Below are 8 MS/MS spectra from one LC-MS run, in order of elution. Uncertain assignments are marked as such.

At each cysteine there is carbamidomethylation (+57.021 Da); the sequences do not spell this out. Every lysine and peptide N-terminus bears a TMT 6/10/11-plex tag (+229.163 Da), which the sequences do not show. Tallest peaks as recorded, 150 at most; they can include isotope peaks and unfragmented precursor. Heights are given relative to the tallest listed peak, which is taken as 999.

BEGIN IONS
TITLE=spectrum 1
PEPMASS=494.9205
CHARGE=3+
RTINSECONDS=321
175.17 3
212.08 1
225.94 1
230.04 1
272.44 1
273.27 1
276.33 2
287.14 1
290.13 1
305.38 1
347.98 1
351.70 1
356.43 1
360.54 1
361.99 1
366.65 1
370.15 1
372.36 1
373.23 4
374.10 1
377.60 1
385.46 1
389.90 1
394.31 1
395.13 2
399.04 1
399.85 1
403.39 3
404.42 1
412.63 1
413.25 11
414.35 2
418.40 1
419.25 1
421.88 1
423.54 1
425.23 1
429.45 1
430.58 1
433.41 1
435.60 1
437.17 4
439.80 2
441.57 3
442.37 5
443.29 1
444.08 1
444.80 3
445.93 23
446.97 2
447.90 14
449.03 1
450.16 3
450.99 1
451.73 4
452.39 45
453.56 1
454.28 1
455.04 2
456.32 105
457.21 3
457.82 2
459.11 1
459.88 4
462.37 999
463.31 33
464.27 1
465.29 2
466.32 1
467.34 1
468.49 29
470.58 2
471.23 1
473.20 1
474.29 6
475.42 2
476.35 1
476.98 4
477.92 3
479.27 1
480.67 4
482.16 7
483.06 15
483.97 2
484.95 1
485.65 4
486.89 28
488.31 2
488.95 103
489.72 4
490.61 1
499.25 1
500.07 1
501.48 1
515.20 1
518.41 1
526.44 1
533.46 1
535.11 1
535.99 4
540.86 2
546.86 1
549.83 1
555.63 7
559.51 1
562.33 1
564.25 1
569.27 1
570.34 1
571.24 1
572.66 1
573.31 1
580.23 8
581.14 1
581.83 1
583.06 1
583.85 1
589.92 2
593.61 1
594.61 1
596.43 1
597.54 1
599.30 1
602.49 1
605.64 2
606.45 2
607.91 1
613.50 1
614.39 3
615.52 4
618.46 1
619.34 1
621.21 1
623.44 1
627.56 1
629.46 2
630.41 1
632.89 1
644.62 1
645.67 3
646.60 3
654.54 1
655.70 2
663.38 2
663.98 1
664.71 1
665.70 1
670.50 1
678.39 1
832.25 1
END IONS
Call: GSGKDS(+79.97)HTR (moderate, 70%) or GS(+79.97)GKDSHTR (very weak, 15%)
Same sequence; the site is what is uncertain.
Labelled peaks for the first candidate: 452.39 (b5^2) | 486.89 (b6-98^2) | 462.37 (p-98^3) | 488.95 (p-18^3)

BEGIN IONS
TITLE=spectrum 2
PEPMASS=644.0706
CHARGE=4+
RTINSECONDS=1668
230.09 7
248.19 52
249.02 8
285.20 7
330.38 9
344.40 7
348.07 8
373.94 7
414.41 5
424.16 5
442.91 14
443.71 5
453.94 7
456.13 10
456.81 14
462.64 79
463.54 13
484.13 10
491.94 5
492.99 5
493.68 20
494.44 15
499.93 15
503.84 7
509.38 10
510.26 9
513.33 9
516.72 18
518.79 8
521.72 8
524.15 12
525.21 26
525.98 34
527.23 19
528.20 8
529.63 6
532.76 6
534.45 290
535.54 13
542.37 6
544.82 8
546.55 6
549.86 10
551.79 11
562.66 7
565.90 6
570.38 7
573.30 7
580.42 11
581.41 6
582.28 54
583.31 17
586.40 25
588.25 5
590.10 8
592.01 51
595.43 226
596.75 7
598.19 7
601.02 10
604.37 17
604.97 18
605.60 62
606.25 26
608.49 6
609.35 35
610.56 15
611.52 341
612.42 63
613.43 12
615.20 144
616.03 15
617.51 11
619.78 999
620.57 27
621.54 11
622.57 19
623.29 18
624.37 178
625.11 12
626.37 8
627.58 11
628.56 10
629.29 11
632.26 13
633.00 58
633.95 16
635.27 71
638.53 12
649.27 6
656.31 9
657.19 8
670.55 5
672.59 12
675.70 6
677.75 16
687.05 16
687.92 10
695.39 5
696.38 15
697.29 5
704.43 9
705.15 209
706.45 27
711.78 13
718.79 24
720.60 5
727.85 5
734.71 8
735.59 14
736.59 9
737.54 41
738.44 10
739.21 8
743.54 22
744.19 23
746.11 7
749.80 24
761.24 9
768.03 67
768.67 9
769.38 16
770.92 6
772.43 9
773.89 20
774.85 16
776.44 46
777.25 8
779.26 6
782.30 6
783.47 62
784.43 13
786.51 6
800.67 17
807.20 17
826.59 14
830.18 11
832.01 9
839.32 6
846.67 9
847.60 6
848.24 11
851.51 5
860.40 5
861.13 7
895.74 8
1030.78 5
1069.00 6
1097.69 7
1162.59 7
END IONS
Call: TSIS(+79.97)DPPES(+79.97)PPLLPPREPVR (very weak, 20%) or TS(+79.97)ISDPPES(+79.97)PPLLPPREPVR (very weak, 15%)
Same sequence; the site is what is uncertain.
Labelled peaks for the first candidate: 783.47 (y14-98^2) | 619.78 (p-98^4)

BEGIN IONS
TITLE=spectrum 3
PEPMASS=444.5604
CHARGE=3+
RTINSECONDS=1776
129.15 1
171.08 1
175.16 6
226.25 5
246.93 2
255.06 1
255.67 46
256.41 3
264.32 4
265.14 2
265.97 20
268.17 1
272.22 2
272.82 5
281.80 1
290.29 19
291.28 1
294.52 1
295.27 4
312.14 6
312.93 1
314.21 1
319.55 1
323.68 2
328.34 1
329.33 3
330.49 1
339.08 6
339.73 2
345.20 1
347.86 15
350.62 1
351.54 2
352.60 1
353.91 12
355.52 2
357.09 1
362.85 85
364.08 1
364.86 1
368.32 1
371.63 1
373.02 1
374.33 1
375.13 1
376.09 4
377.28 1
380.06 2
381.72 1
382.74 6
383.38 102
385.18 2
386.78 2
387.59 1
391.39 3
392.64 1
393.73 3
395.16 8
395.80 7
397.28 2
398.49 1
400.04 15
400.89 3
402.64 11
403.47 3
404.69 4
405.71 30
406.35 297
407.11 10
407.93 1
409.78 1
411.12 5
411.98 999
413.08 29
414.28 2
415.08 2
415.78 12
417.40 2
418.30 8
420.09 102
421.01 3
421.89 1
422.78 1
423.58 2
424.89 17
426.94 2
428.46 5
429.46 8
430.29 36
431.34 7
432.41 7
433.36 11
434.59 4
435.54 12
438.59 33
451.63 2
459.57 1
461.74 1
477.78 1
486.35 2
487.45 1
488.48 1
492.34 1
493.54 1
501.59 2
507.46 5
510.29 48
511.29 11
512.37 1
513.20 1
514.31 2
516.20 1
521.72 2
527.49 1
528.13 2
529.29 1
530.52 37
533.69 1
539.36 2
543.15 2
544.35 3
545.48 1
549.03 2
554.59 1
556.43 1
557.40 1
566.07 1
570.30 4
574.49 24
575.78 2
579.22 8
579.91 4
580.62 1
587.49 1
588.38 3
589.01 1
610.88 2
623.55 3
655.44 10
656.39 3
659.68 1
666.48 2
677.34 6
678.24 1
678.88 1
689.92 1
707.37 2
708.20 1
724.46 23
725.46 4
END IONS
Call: SLPQS(+79.97)PTHR (very strong, 99%)
Labelled peaks: 510.29 (y4) | 255.67 (y4^2) | 430.29 (b2) | 724.46 (b5-98) | 362.85 (b5-98^2) | 530.52 (b8-98^2) | 438.59 (p-18^3) | 431.34 (b2 iso1) | 511.29 (y4 iso1) | 725.46 (b5-98 iso1)

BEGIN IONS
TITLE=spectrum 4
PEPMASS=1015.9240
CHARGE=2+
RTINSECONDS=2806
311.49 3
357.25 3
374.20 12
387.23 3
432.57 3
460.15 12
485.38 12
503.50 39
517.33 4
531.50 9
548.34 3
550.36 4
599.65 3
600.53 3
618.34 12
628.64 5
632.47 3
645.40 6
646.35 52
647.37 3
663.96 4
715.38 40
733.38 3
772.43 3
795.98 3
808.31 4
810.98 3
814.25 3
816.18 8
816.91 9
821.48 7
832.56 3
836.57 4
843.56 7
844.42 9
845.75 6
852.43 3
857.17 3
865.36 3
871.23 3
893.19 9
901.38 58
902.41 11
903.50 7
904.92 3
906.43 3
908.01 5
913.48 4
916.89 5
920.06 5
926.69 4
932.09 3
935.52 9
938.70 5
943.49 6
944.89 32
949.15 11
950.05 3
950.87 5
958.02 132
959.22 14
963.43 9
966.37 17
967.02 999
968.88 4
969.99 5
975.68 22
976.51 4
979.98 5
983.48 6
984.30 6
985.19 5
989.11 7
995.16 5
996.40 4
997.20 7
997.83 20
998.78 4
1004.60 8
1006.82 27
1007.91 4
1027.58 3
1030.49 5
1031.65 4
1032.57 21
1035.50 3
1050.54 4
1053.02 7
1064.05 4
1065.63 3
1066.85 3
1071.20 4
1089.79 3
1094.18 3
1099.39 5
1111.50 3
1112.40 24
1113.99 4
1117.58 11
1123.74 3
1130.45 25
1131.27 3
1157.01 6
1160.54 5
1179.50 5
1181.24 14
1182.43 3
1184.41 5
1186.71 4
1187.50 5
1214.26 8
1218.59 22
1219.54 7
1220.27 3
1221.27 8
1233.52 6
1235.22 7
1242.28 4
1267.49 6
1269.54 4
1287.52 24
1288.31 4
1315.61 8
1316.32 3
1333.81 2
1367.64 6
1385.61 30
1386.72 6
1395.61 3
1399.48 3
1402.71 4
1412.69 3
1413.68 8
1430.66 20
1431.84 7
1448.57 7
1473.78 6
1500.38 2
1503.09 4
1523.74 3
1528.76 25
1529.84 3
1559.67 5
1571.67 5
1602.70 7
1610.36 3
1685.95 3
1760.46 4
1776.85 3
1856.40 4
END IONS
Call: TEADS(+79.97)TSEGPEDEAQR (very strong, 98%)
Labelled peaks: 901.38 (y8) | 1218.59 (y11) | 646.35 (b4) | 1130.45 (b8) | 1528.76 (b12) | 1287.52 (y12-98) | 715.38 (b5-98) | 1032.57 (b8-98) | 1112.40 (b8-18) | 967.02 (p-98^2) | 1006.82 (p-18^2) | 647.37 (b4 iso1) | 902.41 (y8 iso1) | 1131.27 (b8 iso1) | 1219.54 (y11 iso1) | 1529.84 (b12 iso1)

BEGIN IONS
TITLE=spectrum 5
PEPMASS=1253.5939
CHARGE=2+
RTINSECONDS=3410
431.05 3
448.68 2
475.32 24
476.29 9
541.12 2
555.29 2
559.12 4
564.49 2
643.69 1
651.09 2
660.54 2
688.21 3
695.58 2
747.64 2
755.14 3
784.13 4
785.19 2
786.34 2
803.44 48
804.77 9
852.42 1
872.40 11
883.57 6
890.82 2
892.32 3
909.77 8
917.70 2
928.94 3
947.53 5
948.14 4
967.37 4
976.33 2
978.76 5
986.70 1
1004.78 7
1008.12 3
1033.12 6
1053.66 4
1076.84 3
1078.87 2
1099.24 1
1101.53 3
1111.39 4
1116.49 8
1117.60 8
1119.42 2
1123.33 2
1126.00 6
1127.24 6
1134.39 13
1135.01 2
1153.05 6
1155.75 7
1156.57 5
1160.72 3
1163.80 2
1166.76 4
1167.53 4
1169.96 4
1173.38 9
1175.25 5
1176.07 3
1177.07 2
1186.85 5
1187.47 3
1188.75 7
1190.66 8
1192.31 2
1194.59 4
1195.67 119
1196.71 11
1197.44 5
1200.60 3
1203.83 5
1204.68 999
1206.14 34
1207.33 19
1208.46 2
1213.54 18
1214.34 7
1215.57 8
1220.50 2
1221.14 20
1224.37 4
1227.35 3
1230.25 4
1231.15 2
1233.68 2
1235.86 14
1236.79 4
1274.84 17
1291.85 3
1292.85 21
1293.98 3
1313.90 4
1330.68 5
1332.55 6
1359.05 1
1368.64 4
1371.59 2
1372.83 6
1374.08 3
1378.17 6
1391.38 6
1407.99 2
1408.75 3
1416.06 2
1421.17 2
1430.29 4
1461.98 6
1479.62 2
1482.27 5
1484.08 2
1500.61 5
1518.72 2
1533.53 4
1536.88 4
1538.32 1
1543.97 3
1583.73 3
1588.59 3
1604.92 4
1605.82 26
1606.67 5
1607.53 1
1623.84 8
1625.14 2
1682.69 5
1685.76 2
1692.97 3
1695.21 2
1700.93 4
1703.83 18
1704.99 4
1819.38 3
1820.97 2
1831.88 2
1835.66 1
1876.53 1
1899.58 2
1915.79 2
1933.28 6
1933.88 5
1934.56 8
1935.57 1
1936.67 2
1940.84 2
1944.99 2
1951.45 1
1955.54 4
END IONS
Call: NSQEDS(+79.97)EDSEEKDVK (weak, 45%) or NSQEDSEDS(+79.97)EEKDVK (weak, 45%)
Same sequence; the site is what is uncertain.
Labelled peaks for the first candidate: 475.32 (y2) | 1292.85 (y7) | 803.44 (b5) | 1605.82 (y10-98) | 872.40 (b6-98) | 1204.68 (p-98^2) | 476.29 (y2 iso1) | 1293.98 (y7 iso1) | 1606.67 (y10-98 iso1)

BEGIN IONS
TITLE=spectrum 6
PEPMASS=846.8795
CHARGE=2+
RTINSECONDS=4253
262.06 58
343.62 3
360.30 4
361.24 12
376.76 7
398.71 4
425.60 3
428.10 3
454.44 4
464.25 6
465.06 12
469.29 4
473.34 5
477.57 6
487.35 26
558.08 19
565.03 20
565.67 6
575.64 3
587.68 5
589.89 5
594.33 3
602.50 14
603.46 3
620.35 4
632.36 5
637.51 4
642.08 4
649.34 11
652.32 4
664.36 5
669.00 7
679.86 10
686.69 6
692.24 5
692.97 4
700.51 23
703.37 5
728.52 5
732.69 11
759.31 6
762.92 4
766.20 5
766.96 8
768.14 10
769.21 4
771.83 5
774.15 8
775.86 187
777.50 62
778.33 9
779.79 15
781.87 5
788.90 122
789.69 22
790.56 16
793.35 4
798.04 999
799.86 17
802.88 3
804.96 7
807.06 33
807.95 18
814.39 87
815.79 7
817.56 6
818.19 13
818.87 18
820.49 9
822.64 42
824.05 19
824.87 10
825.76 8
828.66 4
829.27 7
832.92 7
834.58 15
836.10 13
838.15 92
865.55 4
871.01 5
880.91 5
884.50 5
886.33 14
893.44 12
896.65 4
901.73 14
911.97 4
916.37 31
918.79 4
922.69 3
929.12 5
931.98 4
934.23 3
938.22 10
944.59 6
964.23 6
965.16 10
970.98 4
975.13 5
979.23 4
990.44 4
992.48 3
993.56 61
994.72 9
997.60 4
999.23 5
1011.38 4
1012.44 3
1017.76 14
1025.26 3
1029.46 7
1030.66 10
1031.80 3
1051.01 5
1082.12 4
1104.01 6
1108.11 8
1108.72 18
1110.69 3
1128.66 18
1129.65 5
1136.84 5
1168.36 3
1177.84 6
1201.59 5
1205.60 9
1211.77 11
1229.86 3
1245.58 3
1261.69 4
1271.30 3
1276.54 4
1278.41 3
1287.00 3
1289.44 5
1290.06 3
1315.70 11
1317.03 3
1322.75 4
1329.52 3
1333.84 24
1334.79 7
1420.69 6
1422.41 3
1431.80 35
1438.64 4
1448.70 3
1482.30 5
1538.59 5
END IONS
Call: STS(+79.97)DTDLVTSDSR (weak, 40%) or S(+79.97)TSDTDLVTSDSR (very weak, 30%) or ST(+79.97)SDTDLVTSDSR (very weak, 15%)
Same sequence; the site is what is uncertain.
Labelled peaks for the first candidate: 262.06 (y2) | 777.50 (y7) | 993.56 (y9) | 700.51 (b4) | 916.37 (b6) | 1431.80 (b11) | 487.35 (b3-98) | 1333.84 (b11-98) | 798.04 (p-98^2) | 838.15 (p-18^2) | 778.33 (y7 iso1) | 994.72 (y9 iso1) | 1334.79 (b11-98 iso1)

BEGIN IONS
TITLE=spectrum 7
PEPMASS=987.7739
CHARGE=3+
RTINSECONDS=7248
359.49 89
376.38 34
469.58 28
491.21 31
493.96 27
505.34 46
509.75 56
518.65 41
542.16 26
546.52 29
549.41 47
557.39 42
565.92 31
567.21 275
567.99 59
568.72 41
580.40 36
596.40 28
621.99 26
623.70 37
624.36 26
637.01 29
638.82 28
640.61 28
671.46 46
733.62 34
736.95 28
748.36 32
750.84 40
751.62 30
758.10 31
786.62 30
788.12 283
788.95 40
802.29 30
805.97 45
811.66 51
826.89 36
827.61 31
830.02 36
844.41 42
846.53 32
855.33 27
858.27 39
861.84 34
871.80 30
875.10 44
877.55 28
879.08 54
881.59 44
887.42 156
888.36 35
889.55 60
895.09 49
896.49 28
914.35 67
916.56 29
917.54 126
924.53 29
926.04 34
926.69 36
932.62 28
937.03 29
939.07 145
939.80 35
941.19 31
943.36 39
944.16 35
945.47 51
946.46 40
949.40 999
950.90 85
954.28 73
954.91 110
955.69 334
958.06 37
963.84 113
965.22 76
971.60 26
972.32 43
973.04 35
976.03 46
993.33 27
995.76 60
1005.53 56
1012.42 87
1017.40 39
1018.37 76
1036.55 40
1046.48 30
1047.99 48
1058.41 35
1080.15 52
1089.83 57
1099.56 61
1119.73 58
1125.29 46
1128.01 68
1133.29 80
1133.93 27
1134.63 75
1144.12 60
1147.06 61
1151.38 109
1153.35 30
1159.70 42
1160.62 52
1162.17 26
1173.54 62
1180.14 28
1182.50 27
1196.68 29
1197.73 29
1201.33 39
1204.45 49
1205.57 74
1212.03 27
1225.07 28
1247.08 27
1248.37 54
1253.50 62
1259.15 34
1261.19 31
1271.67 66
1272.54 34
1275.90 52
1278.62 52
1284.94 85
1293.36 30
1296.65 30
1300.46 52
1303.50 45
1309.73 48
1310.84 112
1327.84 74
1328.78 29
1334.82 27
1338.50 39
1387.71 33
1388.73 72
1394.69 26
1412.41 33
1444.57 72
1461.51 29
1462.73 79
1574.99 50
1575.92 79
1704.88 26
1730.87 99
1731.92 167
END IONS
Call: QAEDTISNASSQLSS(+79.97)PPTS(+79.97)PQSSPR (moderate, 65%) or QAEDTISNASSQLSS(+79.97)PPTSPQSS(+79.97)PR (very weak, 10%) or QAEDTISNASSQLSS(+79.97)PPT(+79.97)SPQSSPR (very weak, 5%) or QAEDTISNASSQLS(+79.97)SPPTS(+79.97)PQSSPR (very weak, 5%)
Same sequence; the site is what is uncertain.
Labelled peaks for the first candidate: 939.07 (y8) | 567.21 (y10^2) | 1300.46 (y11) | 887.42 (b6) | 1461.51 (b12) | 788.12 (b13^2) | 963.84 (b16^2) | 1012.42 (b17^2) | 1730.87 (b15-98)

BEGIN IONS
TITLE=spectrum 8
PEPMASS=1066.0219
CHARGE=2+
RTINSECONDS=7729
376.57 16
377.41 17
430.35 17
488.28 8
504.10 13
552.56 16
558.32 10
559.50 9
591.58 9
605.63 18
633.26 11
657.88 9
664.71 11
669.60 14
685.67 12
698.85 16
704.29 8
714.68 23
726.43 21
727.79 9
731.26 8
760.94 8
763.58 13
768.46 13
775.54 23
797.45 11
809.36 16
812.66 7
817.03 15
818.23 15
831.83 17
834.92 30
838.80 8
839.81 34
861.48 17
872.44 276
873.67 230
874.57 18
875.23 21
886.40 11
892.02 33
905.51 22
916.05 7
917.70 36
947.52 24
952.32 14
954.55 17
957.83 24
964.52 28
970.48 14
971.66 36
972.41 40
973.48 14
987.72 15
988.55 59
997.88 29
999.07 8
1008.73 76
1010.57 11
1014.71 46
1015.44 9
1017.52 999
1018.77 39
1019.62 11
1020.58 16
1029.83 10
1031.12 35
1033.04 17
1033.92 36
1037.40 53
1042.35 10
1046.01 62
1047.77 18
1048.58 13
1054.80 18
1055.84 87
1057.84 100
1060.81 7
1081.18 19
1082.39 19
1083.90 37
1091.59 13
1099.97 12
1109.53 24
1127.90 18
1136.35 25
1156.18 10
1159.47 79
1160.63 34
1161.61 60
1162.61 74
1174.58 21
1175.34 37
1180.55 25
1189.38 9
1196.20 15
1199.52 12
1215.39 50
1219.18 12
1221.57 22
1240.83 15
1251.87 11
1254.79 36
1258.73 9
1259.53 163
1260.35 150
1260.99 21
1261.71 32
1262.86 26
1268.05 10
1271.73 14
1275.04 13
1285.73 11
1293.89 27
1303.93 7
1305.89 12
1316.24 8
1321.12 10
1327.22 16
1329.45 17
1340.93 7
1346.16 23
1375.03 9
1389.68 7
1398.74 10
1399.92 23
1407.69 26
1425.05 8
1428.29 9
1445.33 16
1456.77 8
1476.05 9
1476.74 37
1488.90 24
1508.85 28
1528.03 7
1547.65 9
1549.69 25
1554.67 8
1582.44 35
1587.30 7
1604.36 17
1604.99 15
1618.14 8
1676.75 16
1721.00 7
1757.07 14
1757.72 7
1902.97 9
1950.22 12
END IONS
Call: MS(+79.97)ESLDTADPAVTGAK (moderate, 70%) or MSES(+79.97)LDTADPAVTGAK (very weak, 30%)
Same sequence; the site is what is uncertain.
Labelled peaks for the first candidate: 775.54 (y6) | 872.44 (y7) | 1159.47 (y10) | 972.41 (b6) | 1259.53 (b9) | 726.43 (b4-18) | 1161.61 (b9-98) | 1017.52 (p-98^2) | 1057.84 (p-17^2) | 973.48 (b6 iso1) | 1160.63 (y10 iso1) | 1260.35 (b9 iso1)

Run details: The sample comes from Mus musculus. Sample conditions: material: striatum; treatment: L-DOPA; extract: phosphopeptide enrichment (Fe-NTA). The protease used was trypsin. Mass spectrometer Orbitrap Fusion, fragmentation CID. Expect fragment mass errors of up to 0.5 m/z.